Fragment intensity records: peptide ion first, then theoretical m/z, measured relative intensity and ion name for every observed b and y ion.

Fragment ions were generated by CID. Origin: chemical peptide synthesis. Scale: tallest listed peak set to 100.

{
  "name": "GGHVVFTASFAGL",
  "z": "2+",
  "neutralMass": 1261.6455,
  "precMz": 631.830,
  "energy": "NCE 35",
  "peakList": [[189.123, 3.8, "y2"], [260.160, 15.4, "y3"], [299.161, 1.3, "b6^2+"], [351.178, 2.6, "b4"], [407.229, 12.8, "y4"], [428.719, 2.6, "b9^2+"], [450.246, 28.2, "b5"], [494.261, 34.6, "y5"], [502.253, 46.1, "b10^2+"], [537.772, 100.0, "b11^2+"], [565.298, 25.6, "y6"], [566.283, 76.9, "b12^2+"], [574.809, 28.2, "y11^2+"], [597.314, 37.2, "b6"], [603.319, 53.9, "y12^2+"], [666.346, 23.1, "y7"], [698.362, 14.1, "b7"], [769.399, 25.6, "b8"], [813.414, 20.5, "y8"], [856.431, 25.6, "b9"], [912.483, 5.1, "y9"], [1003.500, 17.9, "b10"], [1074.537, 33.3, "b11"], [1131.558, 9.0, "b12"], [1148.610, 1.3, "y11"]]
}

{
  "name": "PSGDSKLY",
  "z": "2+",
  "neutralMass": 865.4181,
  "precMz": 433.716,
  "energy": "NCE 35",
  "peakList": [[182.081, 35.0, "y1"], [185.092, 25.0, "b2"], [242.114, 3.0, "b3"], [286.637, 2.0, "b6^2+"], [295.165, 30.0, "y2"], [343.179, 40.0, "b7^2+"], [357.140, 43.0, "b4"], [423.260, 3.0, "y3"], [444.173, 6.0, "b5"], [510.292, 35.0, "y4"], [572.267, 100.0, "b6"], [625.319, 4.0, "y5"], [682.341, 62.0, "y6"], [685.352, 36.0, "b7"], [769.373, 63.0, "y7"]]
}

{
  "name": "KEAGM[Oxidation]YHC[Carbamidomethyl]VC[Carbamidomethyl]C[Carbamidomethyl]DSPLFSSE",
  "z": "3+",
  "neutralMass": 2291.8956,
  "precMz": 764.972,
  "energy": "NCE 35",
  "peakList": [[235.092, 3.0, "y2"], [258.145, 4.0, "b2"], [322.124, 8.0, "y3"], [329.182, 1.0, "b3"], [386.203, 2.0, "b4"], [417.184, 1.0, "b7^2+"], [469.193, 7.0, "y4"], [497.199, 5.0, "b8^2+"], [533.239, 5.0, "b5"], [546.734, 2.0, "b9^2+"], [582.277, 3.0, "y5"], [626.749, 14.0, "b10^2+"], [679.330, 11.0, "y6"], [696.302, 3.0, "b6"], [706.764, 6.0, "b11^2+"], [799.308, 12.0, "y13^2+"], [807.794, 24.0, "b13^2+"], [833.361, 2.0, "b7"], [856.320, 1.0, "b14^2+"], [880.839, 4.0, "y14^2+"], [881.389, 10.0, "y8"], [912.862, 61.0, "b15^2+"], [954.357, 2.0, "y15^2+"], [982.868, 2.0, "y16^2+"], [986.396, 100.0, "b16^2+"], [993.392, 2.0, "b8"], [1018.386, 3.0, "y17^2+"], [1029.912, 52.0, "b17^2+"], [1041.419, 2.0, "y9"], [1073.428, 29.0, "b18^2+"], [1082.908, 3.0, "y18^2+"], [1092.460, 2.0, "b9"], [1201.450, 1.0, "y10"], [1252.491, 3.0, "b10"]]
}